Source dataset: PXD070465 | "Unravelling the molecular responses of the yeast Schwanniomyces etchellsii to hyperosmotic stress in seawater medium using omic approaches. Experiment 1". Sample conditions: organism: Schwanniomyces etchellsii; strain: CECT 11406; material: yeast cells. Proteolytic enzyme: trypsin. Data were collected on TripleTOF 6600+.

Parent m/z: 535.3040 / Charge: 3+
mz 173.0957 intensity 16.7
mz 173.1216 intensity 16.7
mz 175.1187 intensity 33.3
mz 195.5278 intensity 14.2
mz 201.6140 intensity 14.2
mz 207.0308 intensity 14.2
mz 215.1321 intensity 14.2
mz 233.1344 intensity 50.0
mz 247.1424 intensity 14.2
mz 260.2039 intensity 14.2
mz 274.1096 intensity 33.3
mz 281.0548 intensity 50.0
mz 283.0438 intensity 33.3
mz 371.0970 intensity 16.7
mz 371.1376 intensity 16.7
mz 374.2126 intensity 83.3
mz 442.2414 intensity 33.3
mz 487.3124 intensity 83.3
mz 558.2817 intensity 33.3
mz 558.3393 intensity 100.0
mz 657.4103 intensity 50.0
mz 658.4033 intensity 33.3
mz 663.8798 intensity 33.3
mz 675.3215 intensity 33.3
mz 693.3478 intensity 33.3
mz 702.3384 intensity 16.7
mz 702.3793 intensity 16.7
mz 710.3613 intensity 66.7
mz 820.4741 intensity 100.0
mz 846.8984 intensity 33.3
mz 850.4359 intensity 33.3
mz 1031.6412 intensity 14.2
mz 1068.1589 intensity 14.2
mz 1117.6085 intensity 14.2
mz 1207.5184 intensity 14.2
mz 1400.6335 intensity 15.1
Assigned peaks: 558.34 -> y5; 820.47 -> y7; 374.21 -> y3; 233.13 -> a2; 657.41 -> y6; 175.12 -> y1; 663.88 -> y12-17(2+); 1117.61 -> b10
Best hit: M[+15.9949]IQGKPLYVALAQR
How sure: high
Mods: oxidation on M1
Theoretical neutral mass: 1602.8916 Da
Error: -0.9 ppm
Explained intensity: 38%
Cleavages seen: 6 of 13
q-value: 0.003
Order not fixed by the main ion series: M1-L7, A12-Q13